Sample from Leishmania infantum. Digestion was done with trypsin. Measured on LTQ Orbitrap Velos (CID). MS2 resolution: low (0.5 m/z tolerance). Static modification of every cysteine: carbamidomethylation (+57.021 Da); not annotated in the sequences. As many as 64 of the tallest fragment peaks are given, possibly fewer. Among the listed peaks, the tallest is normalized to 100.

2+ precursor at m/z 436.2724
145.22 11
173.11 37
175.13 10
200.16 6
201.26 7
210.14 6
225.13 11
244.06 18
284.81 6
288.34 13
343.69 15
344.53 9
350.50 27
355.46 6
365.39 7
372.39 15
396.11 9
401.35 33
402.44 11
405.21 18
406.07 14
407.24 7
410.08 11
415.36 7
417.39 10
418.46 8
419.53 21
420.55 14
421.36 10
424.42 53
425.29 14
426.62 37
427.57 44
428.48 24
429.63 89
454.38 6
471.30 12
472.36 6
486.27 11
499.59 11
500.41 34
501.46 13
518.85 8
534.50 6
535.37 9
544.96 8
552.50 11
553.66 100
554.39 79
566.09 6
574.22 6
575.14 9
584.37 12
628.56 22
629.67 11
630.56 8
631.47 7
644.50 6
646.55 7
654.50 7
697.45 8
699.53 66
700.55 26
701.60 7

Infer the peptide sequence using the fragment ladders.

A precursor at m/z 436.2724 with charge 2+ means a neutral mass of 870.530 Da.

The y-ion series, read from the C-terminus, with a start of 19.018 (water plus a proton):
y1 175.13: +156.11 = R
y2 288.34: +113.21 = L/I
y3 401.35: +113.01 = L/I
y4 500.41: +99.06 = V
y5 628.56: +128.15 = K/Q
y6 699.53: +70.97 = A
End of the y ladder to MH+: 172.01 = possibly A + T, or D + G

From a start of one proton (1.007), the b ions read from the N-terminal end:
b2 173.11: +172.10 = possibly A + T, or D + G
b3 244.06: +70.95 = A
b4 372.39: +128.33 = K/Q
b5 471.30: +98.91 = V
b6 584.37: +113.07 = L/I
b7 697.45: +113.08 = L/I
(MH+ - H2O) less the final b ion: 156.08 = R

From these steps alone: (172.10 Da)A(K/Q)VLLR. Mass does not tell L from I, so L stands for either.

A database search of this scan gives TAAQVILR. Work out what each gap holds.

Gap 172.10 -> TA (172.085)
Total: 870.529 Da calculated, 870.530 Da from the precursor.

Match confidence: 99%
Annotated peaks: 175.13 y1; 288.34 y2; 401.35 y3; 500.41 y4; 628.56 y5; 699.53 y6; 350.50 y6++; 173.11 b2; 244.06 b3; 372.39 b4; 471.30 b5; 584.37 b6; 697.45 b7; 454.38 b5-NH3; 145.22 a2; 427.57 precursor-H2O++; 402.44 y3 isotope; 501.46 y4 isotope; 629.67 y5 isotope; 700.55 y6 isotope